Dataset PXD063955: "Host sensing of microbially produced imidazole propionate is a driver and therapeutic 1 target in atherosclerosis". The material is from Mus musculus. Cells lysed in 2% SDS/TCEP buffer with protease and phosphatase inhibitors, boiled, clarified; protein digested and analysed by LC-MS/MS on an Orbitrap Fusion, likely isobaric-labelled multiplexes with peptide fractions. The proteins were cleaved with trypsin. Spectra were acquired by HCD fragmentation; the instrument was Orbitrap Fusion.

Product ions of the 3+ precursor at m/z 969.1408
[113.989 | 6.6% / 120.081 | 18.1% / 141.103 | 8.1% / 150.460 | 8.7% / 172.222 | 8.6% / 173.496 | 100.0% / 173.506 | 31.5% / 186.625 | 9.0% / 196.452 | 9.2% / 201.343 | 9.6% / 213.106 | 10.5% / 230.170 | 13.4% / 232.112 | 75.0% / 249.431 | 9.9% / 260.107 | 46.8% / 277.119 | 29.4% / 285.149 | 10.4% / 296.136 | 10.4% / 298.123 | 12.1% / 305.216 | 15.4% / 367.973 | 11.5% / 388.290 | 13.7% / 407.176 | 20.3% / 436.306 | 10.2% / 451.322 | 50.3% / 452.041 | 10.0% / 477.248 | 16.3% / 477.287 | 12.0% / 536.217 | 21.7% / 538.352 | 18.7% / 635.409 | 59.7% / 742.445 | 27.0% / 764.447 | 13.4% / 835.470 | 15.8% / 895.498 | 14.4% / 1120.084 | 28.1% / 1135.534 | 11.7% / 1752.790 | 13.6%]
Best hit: C[Carbamidomethyl]VFEMPNENDK[TMTpro]LNDMEPSK[TMTpro] [firm, 99%]
Mods: carbamidomethylation on C1, a TMTpro tag on K11 and a TMTpro tag on K19
Chemical formula: C111[13C]14H199N27[15N]4O41S3
Intensity explained: 53%
From protein: Vesicle-associated membrane protein-associated protein A (Vapa, Q9WV55)
Protein's organism: Mus musculus
Measured neutral mass: 2904.401 Da
Fragment matches: F immonium (120.08); a2 (232.11); b2 (260.11); internal FE (277.12); whole tag (305.22); b3 (407.18); y1 (451.32); b4 (536.22); y2 (538.35); y3 (635.41); y4 (764.45); y9^2+ (835.47); y5 (895.50); y14^2+ (1120.08)